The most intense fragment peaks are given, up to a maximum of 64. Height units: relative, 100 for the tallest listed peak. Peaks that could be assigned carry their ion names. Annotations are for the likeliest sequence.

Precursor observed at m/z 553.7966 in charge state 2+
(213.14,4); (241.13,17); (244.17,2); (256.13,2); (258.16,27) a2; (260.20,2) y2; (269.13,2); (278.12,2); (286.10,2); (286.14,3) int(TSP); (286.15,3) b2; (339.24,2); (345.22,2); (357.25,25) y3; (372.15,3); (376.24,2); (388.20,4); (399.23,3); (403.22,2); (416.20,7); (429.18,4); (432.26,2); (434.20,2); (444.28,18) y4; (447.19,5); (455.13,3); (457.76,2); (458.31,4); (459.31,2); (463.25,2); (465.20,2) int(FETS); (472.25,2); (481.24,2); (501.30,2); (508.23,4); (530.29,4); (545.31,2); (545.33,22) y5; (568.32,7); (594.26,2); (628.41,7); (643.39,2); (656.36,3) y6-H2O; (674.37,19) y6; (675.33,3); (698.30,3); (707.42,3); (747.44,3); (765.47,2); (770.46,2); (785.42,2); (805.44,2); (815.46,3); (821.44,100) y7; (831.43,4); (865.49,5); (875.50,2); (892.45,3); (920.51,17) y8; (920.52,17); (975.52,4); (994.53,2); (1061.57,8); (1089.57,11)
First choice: WVFETSPLK
Match confidence: very strong, 99%
Chemical formula: C54H79N11O14 | Calculated monoisotopic mass: 1105.5808 Da | Mass error: -1.9 ppm | Bonds covered: 7 of 8 | Protein: Nucleoside-diphosphate-sugar epimerase (CCNA_01108, A0A0H3C7B7) | Location: 112-120 | Measured neutral mass: 1105.579 Da | Stretches of unproven order: L8-K9

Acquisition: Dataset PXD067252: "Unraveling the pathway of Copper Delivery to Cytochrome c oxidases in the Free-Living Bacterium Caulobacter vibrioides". Organism of origin: Caulobacter vibrioides NA1000. Experimental condition: strain: NA1000; material: whole cells. Peptides were produced with trypsin as the protease. Acquired on timsTOF Pro.